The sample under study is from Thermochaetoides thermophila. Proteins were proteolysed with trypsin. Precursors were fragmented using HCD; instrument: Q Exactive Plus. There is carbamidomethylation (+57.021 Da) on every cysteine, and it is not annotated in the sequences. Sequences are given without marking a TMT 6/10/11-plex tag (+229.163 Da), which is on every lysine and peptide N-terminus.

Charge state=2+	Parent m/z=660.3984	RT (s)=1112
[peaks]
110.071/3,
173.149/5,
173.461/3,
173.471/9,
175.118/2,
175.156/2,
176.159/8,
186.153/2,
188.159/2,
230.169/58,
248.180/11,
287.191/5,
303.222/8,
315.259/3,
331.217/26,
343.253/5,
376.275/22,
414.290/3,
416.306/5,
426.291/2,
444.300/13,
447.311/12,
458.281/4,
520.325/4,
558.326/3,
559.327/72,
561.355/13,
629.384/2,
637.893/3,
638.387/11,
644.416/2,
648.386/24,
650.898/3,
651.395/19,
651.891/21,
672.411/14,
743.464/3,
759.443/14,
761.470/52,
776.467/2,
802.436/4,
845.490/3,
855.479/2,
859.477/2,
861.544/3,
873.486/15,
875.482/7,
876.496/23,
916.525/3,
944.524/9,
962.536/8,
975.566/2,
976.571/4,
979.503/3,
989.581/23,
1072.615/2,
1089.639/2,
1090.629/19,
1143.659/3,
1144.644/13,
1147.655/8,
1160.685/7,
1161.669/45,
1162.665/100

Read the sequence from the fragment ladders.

The 2+ precursor at m/z 660.3984 corresponds to a neutral mass of 1318.782 Da.

Starting from water plus a proton (19.018), the y series reads from the C-terminus:
y1 376.275: +357.257 = K(+229.16)
y2 447.311: +71.036 = A
y3 561.355: +114.044 = N
y4 648.386: +87.031 = S
y5 761.470: +113.084 = L/I
y6 876.496: +115.026 = D
y7 989.581: +113.085 = L/I
Taking the last y ion from MH+ leaves 330.21 = T with the terminal +229.16

b ladder, starting at 1.007 for a proton, read from the N-terminus:
b1 331.217: +330.210 = T with the terminal +229.16
b2 444.300: +113.083 = L/I
b3 559.327: +115.027 = D
b4 672.411: +113.084 = L/I
b5 759.443: +87.032 = S
b6 873.486: +114.043 = N
b7 944.524: +71.038 = A
Step from the last b ion to MH+ less water: 357.25 = K(+229.16)

The peptide that matches is TLDLSNAK, with a calculated mass of 1318.786 Da. These steps cannot tell L from I.

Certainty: almost certain
Interpreted peaks:
- 230.169: whole tag
- 303.222: a1
- 331.217: b1
- 376.275: y1
- 416.306: a2
- 426.291: b2-H2O
- 444.300: b2
- 447.311: y2
- 559.327: b3
- 561.355: y3
- 644.416: a4
- 648.386: y4
- 651.395: prec-H2O^2+
- 651.891: prec-NH3^2+
- 672.411: b4
- 743.464: y5-H2O
- 759.443: b5
- 761.470: y5
- 845.490: a6
- 855.479: b6-H2O
- 859.477: y6-NH3
- 873.486: b6
- 876.496: y6
- 916.525: a7
- 944.524: b7
- 989.581: y7